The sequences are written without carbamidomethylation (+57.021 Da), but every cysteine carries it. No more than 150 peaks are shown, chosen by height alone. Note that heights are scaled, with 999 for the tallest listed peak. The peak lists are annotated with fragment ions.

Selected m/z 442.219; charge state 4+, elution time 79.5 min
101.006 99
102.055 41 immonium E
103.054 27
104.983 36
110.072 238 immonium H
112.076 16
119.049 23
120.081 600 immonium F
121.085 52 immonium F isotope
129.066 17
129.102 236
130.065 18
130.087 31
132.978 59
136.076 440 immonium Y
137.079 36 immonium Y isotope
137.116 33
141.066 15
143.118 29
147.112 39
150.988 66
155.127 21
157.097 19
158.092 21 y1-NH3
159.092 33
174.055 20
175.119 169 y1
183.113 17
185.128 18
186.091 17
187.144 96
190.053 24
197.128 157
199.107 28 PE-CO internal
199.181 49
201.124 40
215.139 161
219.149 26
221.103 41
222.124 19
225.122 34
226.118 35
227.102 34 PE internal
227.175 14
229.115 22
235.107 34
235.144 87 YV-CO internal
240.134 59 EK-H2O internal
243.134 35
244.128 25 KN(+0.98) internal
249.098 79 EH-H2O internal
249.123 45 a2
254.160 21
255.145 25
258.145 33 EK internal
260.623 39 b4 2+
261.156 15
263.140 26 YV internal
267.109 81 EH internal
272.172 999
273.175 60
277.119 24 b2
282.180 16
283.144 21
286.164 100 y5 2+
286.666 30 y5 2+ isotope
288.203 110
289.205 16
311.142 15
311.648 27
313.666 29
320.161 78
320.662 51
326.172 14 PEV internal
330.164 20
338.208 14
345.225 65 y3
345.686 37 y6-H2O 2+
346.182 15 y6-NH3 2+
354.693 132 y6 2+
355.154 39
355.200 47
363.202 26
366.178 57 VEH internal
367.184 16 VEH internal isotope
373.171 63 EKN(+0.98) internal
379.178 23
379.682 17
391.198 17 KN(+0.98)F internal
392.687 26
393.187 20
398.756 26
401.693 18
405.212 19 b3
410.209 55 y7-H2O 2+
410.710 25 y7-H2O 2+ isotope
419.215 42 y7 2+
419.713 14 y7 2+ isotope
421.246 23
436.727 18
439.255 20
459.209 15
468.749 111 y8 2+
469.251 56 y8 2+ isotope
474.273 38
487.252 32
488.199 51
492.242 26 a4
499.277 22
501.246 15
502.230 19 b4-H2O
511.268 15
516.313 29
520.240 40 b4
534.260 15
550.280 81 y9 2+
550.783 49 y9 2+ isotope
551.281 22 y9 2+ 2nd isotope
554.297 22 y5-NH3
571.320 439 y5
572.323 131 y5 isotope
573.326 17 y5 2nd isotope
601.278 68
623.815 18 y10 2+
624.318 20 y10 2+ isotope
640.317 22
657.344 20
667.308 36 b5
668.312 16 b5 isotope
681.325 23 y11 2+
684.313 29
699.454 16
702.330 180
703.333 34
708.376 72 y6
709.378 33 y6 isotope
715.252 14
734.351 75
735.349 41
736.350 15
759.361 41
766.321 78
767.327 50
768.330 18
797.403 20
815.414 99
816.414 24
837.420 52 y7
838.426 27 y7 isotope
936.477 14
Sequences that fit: {"FEKN(+0.98)FYVEHPEVAR": "secure"}
Chemical formula: C82H116N20O24
Matched intensity: 48%
Cleavages seen: 10 of 13
From protein: Probable ATP-dependent RNA helicase DDX17 (DDX17, Q92841)
Residues: 130-143
Residues the ladder does not order: F1-E2, P10-E11, V12-A13

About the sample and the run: The biological source of the sample is Homo sapiens. Experimental condition: material: prostate tissue, formalin-fixed paraffin-embedded; method: Super-SILAC spike-in standard, SAX fractionation, Q Exactive; extract: whole cell protein extract, FASP digest. Proteins were digested with trypsin. The spectra were recorded with HCD fragmentation.